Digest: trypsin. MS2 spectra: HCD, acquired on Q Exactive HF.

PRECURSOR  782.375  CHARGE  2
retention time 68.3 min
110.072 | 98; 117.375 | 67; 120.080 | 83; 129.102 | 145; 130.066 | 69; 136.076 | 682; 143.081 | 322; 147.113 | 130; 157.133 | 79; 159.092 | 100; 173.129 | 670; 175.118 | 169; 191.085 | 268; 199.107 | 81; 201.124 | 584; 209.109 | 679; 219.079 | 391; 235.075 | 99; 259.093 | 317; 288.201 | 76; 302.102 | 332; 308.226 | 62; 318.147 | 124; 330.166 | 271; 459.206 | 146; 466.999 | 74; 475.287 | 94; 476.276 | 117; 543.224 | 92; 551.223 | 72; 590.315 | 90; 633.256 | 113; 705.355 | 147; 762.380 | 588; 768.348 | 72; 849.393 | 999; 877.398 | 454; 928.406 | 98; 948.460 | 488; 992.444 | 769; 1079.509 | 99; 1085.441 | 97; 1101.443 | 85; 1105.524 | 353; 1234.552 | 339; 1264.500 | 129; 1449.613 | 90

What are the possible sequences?
SLEEIDDGTQGMIR 90%

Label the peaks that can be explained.
a2 173.129
y1 175.118
b2 201.124
y2 288.201
b3 330.166
b4 459.206
y6 705.355
y7 762.380
y8 877.398
y9 992.444
y10 1105.524
y11 1234.552

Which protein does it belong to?
DUF6821 domain-containing protein (Q8LFY5), residues 25 to 38 (other genes whose proteins hold it: 2).

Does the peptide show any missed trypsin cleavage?
No site was missed.